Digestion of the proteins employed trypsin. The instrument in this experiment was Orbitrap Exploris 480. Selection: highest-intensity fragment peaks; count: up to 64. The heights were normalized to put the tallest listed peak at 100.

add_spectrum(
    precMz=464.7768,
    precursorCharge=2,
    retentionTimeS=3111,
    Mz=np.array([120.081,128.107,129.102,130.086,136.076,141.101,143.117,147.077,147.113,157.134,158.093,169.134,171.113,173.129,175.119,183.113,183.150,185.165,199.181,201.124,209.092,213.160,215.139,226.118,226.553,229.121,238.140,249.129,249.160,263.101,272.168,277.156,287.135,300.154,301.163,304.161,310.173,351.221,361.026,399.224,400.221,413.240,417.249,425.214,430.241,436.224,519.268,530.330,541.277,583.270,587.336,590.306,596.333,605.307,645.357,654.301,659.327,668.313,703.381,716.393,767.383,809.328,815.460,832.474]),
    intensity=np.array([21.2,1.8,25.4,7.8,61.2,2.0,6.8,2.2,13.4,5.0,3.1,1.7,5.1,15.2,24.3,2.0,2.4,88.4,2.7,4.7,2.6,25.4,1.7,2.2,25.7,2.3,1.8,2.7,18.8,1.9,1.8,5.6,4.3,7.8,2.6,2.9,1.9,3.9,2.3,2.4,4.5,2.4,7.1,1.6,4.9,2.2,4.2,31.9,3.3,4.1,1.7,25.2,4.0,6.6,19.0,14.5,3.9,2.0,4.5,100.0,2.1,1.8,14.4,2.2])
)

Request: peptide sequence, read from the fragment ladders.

Precursor record: m/z 464.7768 | charge 2+ | neutral mass 927.539 Da.

y-ion ladder, read starting at the C-terminus, from H2O plus a proton (19.018):
y1 175.119: +156.101 = R
y2 304.161: +129.042 = E
y3 417.249: +113.088 = L/I
y4 530.330: +113.081 = L/I
y5 645.357: +115.027 = D
y6 716.393: +71.036 = A
y7 815.460: +99.067 = V
Step from the last y ion to MH+: 113.09 = L/I

b-ion series, N-terminus onward, starting at 1.007 (a proton):
b2 213.160: +212.153 = tentatively L/I + V, order unknown
b(n) 399.224: +186.064 = tentatively W, or A + D, or E + G, order unknown

The matched sequence, LVADIIER, has a theoretical mass of 927.539 Da. Telling L from I takes more than these masses.

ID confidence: 0.99
Labelled peaks:
m/z 143.117: int VA-CO
m/z 158.093: y1-NH3
m/z 171.113: int VA
m/z 175.119: y1
m/z 185.165: a2
m/z 213.160: b2
m/z 287.135: y2-NH3
m/z 300.154: int ADI
m/z 304.161: y2
m/z 399.224: b4
m/z 400.221: y3-NH3
m/z 413.240: int ADII
m/z 417.249: y3
m/z 530.330: y4
m/z 645.357: y5
m/z 716.393: y6
m/z 815.460: y7